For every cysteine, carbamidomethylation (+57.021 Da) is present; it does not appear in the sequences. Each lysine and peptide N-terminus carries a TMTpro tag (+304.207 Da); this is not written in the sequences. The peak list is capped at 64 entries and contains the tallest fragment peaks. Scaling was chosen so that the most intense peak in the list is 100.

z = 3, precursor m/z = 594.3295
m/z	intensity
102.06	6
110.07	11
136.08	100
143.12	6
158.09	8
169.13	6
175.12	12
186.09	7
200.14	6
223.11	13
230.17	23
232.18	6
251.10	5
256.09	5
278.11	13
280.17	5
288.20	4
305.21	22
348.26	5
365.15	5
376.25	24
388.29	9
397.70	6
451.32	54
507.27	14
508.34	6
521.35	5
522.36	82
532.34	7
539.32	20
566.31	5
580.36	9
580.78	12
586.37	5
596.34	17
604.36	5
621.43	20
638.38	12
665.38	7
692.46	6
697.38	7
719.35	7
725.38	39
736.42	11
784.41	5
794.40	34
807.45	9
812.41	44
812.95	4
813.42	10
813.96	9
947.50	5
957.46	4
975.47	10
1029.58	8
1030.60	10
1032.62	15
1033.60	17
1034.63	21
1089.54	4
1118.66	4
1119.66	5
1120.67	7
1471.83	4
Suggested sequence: AYGESYNAVAK
Assignment confidence: 99%
Other contenders: none
Mods: only the fixed ones
Chemical formula: C68[13C]14H127N15[15N]4O24
Calculated mass: 1779.9652 Da
Explained intensity: 62%
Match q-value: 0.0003
Precursor neutral mass: 1779.967 Da
Order taken from the database: none
Fragment matches: immonium E at 102.06, immonium Y at 136.08, internal NA-CO at 158.09, internal NA at 186.09, internal SY-CO at 223.11, internal SY at 251.10, internal YN at 278.11, whole tag at 305.21, a1 at 348.26, internal SYN at 365.15, b1 at 376.25, y1 at 451.32, y2 at 522.36, b2 at 539.32, b3 at 596.34, y3 at 621.43, y4 at 692.46, a4 at 697.38, b4 at 725.38, a5 at 784.41, b5-H2O at 794.40, b5 at 812.41, b6-H2O at 957.46, b6 at 975.47

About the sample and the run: In terms of species, the sample is from Arabidopsis thaliana. Sample details: material: seedlings; medium: MS solid medium. The protease here was trypsin. The peptide ions were fragmented by HCD; the mass spectrometer was Q Exactive HF.